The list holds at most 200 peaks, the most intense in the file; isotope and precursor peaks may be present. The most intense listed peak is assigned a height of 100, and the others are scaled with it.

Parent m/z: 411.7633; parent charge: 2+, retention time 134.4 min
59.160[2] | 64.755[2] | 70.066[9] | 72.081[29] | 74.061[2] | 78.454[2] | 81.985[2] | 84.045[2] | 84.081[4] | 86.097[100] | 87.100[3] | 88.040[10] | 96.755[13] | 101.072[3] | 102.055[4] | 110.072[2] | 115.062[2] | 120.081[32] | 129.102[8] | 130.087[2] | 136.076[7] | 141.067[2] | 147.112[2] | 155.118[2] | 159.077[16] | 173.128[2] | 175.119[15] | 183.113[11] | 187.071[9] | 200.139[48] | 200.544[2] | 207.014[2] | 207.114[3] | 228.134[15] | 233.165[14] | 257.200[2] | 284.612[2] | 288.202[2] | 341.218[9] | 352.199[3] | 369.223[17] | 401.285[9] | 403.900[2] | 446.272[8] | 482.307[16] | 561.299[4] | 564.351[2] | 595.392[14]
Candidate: NLIIPPR [0.95]
Modifications: none; Molecular formula: C38H67N11O9; Theoretical neutral mass: 821.5123 Da; From protein: 15-oxoprostaglandin 13-reductase (TRIADDRAFT_19171, B3RL05); Protein positions: 262-268; Measured neutral mass: 821.512 Da
Annotated peaks:
mz,ion
86.097,imm(L/I)
200.139,a_2
369.223,y_3
482.307,y_4
175.119,y_1
228.134,b_2
595.392,y_5
341.218,b_3
70.066,imm(P)
87.100,imm(L/I) isotope
352.199,y_3-NH3

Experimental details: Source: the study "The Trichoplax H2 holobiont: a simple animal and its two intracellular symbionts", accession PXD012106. Source species: Trichoplax sp. H2. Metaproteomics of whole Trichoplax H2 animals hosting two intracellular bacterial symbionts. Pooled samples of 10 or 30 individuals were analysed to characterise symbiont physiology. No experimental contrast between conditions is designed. Recorded for this sample: material: whole animals. Digestion: trypsin. Spectra were recorded on Q Exactive using HCD fragmentation.